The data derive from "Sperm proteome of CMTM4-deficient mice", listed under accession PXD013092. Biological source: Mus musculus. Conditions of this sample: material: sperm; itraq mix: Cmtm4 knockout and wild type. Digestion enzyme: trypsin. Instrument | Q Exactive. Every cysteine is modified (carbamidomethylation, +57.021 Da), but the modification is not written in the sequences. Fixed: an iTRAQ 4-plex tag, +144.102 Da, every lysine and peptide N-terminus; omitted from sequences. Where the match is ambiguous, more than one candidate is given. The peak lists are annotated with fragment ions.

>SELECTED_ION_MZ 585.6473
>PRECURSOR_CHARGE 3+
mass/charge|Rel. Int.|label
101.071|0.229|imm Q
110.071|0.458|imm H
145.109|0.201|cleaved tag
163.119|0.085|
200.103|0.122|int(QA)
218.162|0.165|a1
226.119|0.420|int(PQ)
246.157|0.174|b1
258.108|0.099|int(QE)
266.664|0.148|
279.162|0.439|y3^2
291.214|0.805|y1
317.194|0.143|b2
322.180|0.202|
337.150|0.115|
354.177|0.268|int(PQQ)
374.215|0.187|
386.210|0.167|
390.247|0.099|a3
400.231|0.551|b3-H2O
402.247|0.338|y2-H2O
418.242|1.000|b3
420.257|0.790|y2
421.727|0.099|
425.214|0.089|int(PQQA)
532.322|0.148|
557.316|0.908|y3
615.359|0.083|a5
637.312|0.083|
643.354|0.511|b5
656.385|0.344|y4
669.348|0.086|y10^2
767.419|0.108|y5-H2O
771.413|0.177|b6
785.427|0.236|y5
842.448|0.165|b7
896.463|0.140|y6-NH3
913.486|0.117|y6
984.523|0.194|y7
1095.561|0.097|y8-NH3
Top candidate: TATPQQAQEVHEK [very strong]
PTMs: only the fixed ones
Chemical formula: C69[13C]6H123N21[15N]2O25
Calculated monoisotopic mass: 1753.9202 Da
Bond coverage: 11 of 12
Measured neutral mass: 1753.920 Da
Order not shown by the fragments: P4-Q5